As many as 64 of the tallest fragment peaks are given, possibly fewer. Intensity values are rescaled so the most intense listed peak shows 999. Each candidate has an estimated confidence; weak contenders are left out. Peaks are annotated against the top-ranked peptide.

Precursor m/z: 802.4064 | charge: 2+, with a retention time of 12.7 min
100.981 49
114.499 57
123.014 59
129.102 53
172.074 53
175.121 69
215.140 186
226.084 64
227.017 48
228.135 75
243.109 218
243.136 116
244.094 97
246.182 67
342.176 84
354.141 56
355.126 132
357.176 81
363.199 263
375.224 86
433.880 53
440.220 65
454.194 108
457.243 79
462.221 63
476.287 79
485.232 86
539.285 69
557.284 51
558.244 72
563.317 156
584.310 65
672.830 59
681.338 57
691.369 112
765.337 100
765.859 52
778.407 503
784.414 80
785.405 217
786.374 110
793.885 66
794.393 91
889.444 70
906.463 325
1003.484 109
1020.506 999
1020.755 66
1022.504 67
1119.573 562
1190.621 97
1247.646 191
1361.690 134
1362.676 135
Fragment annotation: y1 at 175.121, y3 at 363.199, y4 at 476.287, y5 at 563.317, y6 at 691.369, y7 at 778.407, y8 at 906.463, y9 at 1020.506, y10 at 1119.573, y11 at 1190.621, y12 at 1247.646, y13 at 1361.690, y13^2 at 681.338, b2 at 243.136, b3 at 357.176, b5 at 485.232, b6 at 584.310, y8-17 at 889.444, y9-17 at 1003.484, y13-17^2 at 672.830, a2 at 215.140, a5 at 457.243, prec-17^2 at 793.885, int. EN-18 at 226.084, int. GAV at 228.135, int. NQ at 243.109, int. EN at 244.094, int. VNQ at 342.176, prec-17^2 iso1 at 794.393
Best match: LENGAVNQSQSLSTR
Certainty: confident
Mods: none
Formula: C64H110N22O26
Calculated mass: 1602.7962 Da
Precursor error: +1.3 ppm
Explained intensity: 72%
Bonds covered: 12 of 14
Species: Cellulophaga lytica
Neutral mass: 1602.798 Da
Order taken from the database: L1-E2, S13-T14

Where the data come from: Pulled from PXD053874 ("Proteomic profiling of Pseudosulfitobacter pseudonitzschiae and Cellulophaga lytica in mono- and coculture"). Species listed for the study: Cellulophaga lytica and Pseudosulfitobacter pseudonitzschiae. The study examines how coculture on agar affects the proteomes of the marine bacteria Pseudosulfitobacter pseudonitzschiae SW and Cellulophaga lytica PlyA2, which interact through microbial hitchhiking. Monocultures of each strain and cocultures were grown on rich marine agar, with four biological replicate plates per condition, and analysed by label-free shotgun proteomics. Cells harvested from RMAR agar plates, lysed in SDS/DTT buffer by sonication, digested using protein aggregation capture on microparticles; nano-LC (nLC1000) Orbitrap Exploris 480 data-dependent MS/MS, label-free quantification with MaxQuant. Recorded for this sample: material: cells from agar colonies; medium: RMAR agar (1.2% agar). Protease: trypsin. Setup: Orbitrap Exploris 480, HCD.